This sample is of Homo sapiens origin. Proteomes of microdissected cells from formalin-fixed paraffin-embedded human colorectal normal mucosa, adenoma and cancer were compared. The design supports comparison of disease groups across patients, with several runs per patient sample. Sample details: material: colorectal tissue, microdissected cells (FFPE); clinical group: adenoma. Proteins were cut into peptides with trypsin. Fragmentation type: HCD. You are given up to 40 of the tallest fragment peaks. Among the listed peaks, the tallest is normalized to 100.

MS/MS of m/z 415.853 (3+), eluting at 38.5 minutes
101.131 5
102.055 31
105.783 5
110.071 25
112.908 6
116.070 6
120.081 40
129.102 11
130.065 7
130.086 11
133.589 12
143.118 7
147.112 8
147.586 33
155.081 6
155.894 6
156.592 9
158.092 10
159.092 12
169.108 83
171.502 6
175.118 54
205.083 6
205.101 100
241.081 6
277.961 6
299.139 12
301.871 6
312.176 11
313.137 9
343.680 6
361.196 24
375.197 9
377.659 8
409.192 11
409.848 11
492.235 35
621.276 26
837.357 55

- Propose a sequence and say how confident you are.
  HRN[+0.9840]SEEMWR
Probability: 0.99

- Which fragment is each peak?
  175.118 y1 +R
361.196 y2 +W
492.235 y3 +M
621.276 y4 +E
837.357 y6 +SE
147.586 b2^2+ +HR
409.192 b3 +N[+0.9840]
205.101 b3^2+
313.137 b5^2+ +SE
377.659 b6^2+ +E
158.092 y1-NH3
409.848 p-H2O^3+
102.055 immonium E
110.071 immonium H
159.092 immonium W